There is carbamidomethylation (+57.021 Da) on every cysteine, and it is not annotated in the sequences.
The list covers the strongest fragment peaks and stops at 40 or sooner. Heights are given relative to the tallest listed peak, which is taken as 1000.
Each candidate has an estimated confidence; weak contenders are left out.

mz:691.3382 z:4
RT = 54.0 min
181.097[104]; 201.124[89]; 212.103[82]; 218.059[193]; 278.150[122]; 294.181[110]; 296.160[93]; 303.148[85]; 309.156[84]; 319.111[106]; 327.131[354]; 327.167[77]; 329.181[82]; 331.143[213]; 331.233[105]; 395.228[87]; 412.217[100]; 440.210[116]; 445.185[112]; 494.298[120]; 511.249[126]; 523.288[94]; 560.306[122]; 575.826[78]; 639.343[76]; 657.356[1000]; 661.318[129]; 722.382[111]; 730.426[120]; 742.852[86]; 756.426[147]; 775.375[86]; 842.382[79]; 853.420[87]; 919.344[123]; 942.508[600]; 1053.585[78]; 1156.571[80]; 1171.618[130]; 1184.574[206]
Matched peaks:
b11 1184.574
b12++ 661.318
y7 722.382
y2 294.181
y5 523.288
y8 853.420
b13++ 742.852
a11 1156.571
b7 842.382
Proposed sequence: MNRPLDDAASLHYPSIQMAQTGAFK
Match probability: 90%
Elemental formula: C120H188N34O37S2
Theoretical neutral mass: 2761.3316 Da
Mass error: -2.9 ppm
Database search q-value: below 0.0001
From protein: MORN repeat-containing protein (LMXM_03_0970, E9AJY1)
Organism: Leishmania mexicana
Precursor neutral mass: 2761.324 Da

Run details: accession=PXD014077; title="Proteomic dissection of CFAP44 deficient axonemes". Source species: Leishmania mexicana MHOM/GT/2001/U1103. The study asks how loss of the axonemal protein CFAP44 changes the protein composition of the Leishmania mexicana flagellar axoneme. Flagellar skeletons were purified from CFAP44 knockout promastigotes and the parental Cas9 T7 line and compared by label-free quantitative proteomics. Sample conditions: strain: MHOM/GT/2001/U1103 Cas9 T7; material: flagellar skeletons (axonemes) of promastigotes; genotype: parental (Cas9 T7); extract: detergent- and salt-insoluble flagellar skeleton fraction. Proteins were subjected to digestion with trypsin. Precursors were fragmented using HCD; instrument: Q Exactive.